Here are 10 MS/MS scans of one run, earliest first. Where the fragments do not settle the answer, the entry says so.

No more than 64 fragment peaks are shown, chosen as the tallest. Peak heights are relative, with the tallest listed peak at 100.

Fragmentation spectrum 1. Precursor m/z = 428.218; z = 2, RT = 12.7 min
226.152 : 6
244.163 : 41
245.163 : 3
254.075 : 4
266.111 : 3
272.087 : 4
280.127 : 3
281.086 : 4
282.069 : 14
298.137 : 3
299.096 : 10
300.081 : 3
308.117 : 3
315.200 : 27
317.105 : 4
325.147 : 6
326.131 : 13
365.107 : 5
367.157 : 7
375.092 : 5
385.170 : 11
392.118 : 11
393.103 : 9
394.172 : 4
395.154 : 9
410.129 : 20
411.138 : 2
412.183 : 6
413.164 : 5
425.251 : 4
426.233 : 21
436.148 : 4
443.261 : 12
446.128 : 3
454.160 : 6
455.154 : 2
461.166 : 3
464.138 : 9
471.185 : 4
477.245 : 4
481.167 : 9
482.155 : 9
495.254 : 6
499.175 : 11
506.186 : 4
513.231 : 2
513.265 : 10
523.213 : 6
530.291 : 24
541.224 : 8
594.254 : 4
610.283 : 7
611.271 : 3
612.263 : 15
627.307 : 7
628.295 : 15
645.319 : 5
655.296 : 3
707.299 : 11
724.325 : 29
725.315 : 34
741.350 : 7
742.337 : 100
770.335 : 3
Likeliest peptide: unknown

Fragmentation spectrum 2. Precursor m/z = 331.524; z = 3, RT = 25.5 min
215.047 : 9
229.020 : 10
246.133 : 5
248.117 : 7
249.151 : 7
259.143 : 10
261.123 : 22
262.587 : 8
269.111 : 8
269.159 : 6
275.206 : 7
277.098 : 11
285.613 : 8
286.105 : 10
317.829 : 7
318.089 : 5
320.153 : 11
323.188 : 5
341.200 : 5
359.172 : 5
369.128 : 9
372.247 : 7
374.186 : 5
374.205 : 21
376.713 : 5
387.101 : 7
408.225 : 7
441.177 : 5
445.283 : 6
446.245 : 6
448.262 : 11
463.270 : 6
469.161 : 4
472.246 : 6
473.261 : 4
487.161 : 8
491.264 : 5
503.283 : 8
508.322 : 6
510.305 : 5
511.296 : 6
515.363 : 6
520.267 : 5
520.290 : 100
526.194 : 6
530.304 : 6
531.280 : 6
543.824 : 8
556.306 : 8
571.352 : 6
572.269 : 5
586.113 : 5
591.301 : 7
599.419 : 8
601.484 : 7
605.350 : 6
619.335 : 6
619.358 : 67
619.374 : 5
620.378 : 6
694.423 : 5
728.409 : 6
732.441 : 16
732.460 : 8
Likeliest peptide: PYLVGGMKK, probability 0.99
Calculated mass: 991.5525 Da
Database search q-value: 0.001
Source protein: GTPase (NEF87_004676, A0ABY6I0P9)
Residues: 358-366
Species: Candidatus Lokiarchaeum
Annotated peaks: 275.21 y2, 463.27 y4, 520.29 y5, 619.36 y6, 732.44 y7, 448.26 y8 2+, 261.12 b2, 374.21 b3, 530.30 b5, 446.25 y4-NH3, 374.19 internal-GGMK

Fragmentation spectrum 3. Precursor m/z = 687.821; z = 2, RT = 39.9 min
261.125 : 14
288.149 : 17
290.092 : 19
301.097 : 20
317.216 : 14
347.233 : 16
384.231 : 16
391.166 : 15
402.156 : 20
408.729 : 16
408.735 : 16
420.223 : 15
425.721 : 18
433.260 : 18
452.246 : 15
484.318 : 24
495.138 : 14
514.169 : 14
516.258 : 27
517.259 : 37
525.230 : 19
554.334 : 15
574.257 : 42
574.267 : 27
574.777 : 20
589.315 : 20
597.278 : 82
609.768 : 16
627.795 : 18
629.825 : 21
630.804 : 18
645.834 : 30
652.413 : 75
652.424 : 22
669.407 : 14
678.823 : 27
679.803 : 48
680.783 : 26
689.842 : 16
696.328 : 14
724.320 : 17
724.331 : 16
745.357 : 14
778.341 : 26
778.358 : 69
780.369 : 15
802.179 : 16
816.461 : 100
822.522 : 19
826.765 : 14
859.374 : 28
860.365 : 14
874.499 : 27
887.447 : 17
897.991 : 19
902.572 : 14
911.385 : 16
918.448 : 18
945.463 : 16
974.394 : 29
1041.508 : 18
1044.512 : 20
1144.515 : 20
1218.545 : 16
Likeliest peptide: RMIDFDYVC[Carbamidomethyl]R, probability 0.95
Calculated mass: 1373.6220 Da
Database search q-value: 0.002
Source protein: ATP citrate synthase (NEF87_000072, A0ABY6HJT3)
Residues: 25-34
Species: Candidatus Lokiarchaeum
Annotated peaks: 597.28 y4, 859.37 y6, 974.39 y7, 1218.55 y9, 609.77 y9 2+, 288.15 b2, 516.26 b4, 778.36 b6, 678.82 precursor-H2O 2+, 525.23 internal-FDYV

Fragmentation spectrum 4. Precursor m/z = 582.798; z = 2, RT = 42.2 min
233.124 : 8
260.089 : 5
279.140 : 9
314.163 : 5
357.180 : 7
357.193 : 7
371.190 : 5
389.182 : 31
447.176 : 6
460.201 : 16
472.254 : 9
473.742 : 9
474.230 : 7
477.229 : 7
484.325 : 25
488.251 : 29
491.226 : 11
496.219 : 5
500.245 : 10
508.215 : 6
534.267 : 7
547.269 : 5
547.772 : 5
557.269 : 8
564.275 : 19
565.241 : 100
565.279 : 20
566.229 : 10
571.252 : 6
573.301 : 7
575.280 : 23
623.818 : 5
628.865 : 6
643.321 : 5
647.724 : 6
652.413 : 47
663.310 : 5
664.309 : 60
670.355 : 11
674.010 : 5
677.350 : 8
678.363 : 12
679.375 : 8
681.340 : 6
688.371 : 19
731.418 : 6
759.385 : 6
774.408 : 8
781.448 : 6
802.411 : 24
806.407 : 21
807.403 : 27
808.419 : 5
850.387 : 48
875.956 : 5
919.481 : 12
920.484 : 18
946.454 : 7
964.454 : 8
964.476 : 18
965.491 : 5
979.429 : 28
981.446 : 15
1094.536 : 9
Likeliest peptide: GWLELSSGGTR picked at isotope +2, probability 0.70; alternatively another sequence or form, probability 0.30
Annotated peaks: 564.28 y6, 677.35 y7, 806.41 y8, 919.48 y9, 357.19 b3, 565.28 y6 iso1, 807.40 y8 iso1, 920.48 y9 iso1

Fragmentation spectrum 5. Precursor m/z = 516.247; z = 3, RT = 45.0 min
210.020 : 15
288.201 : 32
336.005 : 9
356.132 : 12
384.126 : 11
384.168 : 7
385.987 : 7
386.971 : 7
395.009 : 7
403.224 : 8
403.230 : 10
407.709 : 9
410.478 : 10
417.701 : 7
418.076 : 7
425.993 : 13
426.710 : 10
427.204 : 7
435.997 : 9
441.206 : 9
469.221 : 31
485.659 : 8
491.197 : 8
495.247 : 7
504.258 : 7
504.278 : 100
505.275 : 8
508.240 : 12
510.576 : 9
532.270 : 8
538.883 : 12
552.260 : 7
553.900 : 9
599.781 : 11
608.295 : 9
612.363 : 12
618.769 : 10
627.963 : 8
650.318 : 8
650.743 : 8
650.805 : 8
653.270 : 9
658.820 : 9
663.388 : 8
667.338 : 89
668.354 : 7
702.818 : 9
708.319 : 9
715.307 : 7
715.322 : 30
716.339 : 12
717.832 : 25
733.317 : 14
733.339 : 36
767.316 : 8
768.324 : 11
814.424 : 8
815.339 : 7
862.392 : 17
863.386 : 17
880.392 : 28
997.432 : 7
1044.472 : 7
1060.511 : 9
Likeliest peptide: IW[Dioxidation]HYTFYTDLR, probability 0.90
Calculated mass: 1545.7252 Da
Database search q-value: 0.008
Source protein: Actin, cytoplasmic 2 (NEF87_003313, A0ABY6HUK8)
Residues: 88-98
Species: Candidatus Lokiarchaeum
Annotated peaks: 288.20 y2, 403.23 y3, 504.28 y4, 667.34 y5, 814.42 y6, 407.71 y6 2+, 608.30 y9 2+, 469.22 b3, 733.34 b5, 880.39 b6, 650.32 y5-NH3, 1060.51 y8-H2O, 599.78 y9-NH3 2+, 708.32 y10-H2O 2+, 715.32 b5-H2O, 862.39 b6-H2O, 510.58 precursor-NH3 3+

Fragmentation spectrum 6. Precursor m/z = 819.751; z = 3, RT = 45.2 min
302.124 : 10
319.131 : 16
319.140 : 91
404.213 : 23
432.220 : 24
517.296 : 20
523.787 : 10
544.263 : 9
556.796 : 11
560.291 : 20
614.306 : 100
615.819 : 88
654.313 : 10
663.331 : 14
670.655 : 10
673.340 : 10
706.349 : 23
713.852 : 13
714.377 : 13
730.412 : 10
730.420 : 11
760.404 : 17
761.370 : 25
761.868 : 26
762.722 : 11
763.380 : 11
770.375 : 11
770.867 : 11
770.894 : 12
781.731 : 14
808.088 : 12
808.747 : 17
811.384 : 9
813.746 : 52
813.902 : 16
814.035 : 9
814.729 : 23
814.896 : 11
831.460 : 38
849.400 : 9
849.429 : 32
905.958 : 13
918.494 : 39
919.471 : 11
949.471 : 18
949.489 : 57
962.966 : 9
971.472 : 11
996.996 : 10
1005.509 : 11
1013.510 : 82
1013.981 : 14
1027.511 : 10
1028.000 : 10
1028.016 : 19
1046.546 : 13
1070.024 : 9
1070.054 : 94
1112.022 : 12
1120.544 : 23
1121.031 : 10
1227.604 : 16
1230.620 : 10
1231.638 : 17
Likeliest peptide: not identified

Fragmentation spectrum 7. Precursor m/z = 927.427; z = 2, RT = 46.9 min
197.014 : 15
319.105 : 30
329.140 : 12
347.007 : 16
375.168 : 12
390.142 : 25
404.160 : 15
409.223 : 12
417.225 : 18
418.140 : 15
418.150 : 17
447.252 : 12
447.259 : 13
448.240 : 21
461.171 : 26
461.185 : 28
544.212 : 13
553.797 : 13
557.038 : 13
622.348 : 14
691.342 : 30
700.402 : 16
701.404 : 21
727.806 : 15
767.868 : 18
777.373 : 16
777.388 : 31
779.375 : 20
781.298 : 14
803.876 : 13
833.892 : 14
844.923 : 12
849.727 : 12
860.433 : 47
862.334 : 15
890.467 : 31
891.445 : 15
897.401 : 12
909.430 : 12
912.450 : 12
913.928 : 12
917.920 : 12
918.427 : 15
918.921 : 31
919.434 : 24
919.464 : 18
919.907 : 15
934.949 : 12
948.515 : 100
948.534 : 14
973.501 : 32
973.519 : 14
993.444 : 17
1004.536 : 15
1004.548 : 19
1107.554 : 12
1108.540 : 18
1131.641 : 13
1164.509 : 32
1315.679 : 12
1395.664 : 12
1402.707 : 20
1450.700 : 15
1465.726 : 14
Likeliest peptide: STMMSGEGVIC[Carbamidomethyl]QLTGPGK picked at isotope +1, probability 0.80; alternatively another sequence or form, probability 0.20
Annotated peaks: 700.40 y7, 860.43 y8, 973.52 y9, 1315.68 y13, 1402.71 y14, 993.44 b10, 918.43 precursor-NH3 2+, 701.40 y7 iso1, 918.92 precursor-NH3 2+ iso1

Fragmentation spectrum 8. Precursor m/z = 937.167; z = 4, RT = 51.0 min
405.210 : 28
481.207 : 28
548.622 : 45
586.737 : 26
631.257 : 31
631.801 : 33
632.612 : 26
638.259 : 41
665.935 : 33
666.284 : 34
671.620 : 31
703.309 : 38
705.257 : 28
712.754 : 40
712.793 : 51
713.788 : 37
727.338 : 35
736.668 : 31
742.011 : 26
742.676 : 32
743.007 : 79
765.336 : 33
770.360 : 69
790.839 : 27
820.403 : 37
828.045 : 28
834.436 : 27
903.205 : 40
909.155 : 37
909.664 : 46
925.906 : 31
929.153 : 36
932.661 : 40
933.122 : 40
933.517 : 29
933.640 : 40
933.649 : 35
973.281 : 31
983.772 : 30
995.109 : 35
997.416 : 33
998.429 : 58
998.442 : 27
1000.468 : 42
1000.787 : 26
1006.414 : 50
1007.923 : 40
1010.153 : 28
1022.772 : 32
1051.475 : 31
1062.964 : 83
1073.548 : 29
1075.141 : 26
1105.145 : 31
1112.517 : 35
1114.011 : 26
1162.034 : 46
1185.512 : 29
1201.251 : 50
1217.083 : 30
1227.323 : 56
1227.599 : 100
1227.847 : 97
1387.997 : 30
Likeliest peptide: not identified

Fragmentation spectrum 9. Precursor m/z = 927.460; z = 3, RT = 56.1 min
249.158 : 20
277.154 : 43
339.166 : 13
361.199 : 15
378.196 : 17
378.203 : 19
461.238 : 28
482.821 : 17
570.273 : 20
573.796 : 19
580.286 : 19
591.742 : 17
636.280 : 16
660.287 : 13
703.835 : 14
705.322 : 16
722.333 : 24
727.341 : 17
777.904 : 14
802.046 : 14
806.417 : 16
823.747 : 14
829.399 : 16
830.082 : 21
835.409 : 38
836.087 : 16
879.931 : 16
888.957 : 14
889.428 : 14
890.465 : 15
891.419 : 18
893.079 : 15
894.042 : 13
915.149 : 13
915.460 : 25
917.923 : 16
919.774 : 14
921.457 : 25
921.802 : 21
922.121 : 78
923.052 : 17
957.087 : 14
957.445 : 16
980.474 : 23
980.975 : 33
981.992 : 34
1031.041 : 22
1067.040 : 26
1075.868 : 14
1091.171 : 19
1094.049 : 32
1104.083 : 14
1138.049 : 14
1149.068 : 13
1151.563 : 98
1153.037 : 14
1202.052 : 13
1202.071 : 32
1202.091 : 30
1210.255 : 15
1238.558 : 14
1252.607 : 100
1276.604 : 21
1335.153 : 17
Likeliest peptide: IYTTN[Deamidated]GAVADYFSTYGVLDVSNPRR, probability 0.80; alternatively another sequence or form, probability 0.20
Annotated peaks: 980.47 y17 2+, 1094.05 y20 2+, 1151.56 y21 2+, 1202.09 y22 2+, 1252.61 y23 2+, 835.41 y23 3+, 277.15 b2, 378.20 b3, 722.33 b7, 461.24 b4-H2O, 705.32 b7-NH3, 249.16 a2, 921.46 precursor-H2O 3+, 980.98 y17 2+ iso1

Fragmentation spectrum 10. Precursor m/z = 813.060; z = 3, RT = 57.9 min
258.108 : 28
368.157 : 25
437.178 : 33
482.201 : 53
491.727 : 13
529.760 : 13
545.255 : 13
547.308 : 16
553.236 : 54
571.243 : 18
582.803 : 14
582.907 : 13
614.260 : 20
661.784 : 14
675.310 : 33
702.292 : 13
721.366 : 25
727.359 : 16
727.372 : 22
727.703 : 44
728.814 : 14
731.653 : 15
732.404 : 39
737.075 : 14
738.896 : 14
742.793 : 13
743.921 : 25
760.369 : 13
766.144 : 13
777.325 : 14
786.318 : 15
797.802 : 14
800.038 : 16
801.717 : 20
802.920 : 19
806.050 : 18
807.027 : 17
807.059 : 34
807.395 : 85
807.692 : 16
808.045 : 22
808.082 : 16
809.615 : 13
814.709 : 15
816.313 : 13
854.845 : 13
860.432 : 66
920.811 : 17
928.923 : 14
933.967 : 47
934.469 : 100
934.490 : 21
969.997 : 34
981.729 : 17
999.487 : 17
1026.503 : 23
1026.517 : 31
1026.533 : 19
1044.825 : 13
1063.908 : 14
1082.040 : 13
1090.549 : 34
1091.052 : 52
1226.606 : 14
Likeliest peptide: EQQNAFDEILHLPNLNEEQR, probability 0.40; alternatively another sequence or form, probability 0.60
Annotated peaks: 675.31 y5, 999.49 y8, 802.92 y13 2+, 860.43 y14 2+, 933.97 y15 2+, 1026.52 y17 2+, 1090.55 y18 2+, 727.36 y18 3+, 258.11 b2, 571.24 b5, 491.73 y8-NH3 2+, 1082.04 y18-NH3 2+, 368.16 b3-H2O, 482.20 b4-H2O, 553.24 b5-H2O, 816.31 b7-NH3, 807.06 precursor-H2O 3+, 807.40 precursor-NH3 3+, 934.47 y15 2+ iso1, 1091.05 y18 2+ iso1

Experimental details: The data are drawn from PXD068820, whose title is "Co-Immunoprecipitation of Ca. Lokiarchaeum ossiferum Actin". Species sampled: Candidatus Lokiarchaeum ossiferum. Enzyme used for proteolysis: trypsin. What were the spectra measured on? timsTOF HT.